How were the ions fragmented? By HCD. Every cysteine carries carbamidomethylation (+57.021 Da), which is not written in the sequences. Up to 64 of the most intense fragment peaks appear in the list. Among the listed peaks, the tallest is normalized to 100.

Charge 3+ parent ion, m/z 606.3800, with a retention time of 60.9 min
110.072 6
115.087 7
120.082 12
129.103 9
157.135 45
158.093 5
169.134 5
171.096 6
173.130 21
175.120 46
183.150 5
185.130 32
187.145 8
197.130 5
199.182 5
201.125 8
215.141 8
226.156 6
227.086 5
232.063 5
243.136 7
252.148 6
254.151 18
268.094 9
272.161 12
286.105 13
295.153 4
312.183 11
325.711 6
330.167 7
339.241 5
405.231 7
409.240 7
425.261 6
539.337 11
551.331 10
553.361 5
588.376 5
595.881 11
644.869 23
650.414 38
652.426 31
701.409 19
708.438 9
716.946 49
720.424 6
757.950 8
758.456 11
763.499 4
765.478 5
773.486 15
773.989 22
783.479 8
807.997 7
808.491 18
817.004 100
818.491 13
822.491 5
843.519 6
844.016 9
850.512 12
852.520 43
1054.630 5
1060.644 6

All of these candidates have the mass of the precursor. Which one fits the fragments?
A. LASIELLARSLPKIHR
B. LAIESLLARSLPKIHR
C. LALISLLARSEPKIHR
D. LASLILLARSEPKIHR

Select A (LASIELLARSLPKIHR).

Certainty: confident, 99%
Ions assigned: 817.004 -> y14++ | 716.946 -> y12++ | 175.120 -> y1+ | 157.135 -> a2+ | 852.520 -> y15++ | 650.414 -> y5+ | 185.130 -> b2+ | 652.426 -> y11++ | 773.989 -> y13++ isotope | 173.130 -> int(SI-CO) | 808.491 -> y14-NH3++ | 254.151 -> b3-H2O+ | 773.486 -> y13++ | 272.161 -> b3+ | 539.337 -> y9++ | 312.183 -> y2+ | 595.881 -> y10++ | 844.016 -> y15-NH3++ | 708.438 -> y12-NH3++ | 201.125 -> int(SI) | 215.141 -> int(IE-CO) | 330.167 -> int(SIE) | 243.136 -> int(IE) | 807.997 -> y14-H2O++ | 425.261 -> y3+ | 325.711 -> y5++ | 110.072 -> imm. H | 1060.644 -> y9-NH3+ | 843.519 -> y15-H2O++ | 226.156 -> int(PK) | 158.093 -> y1-NH3+ | 1054.630 -> b10+ | 339.241 -> int(LPK) | 553.361 -> y4+ | 295.153 -> y2-NH3+ | 763.499 -> y6+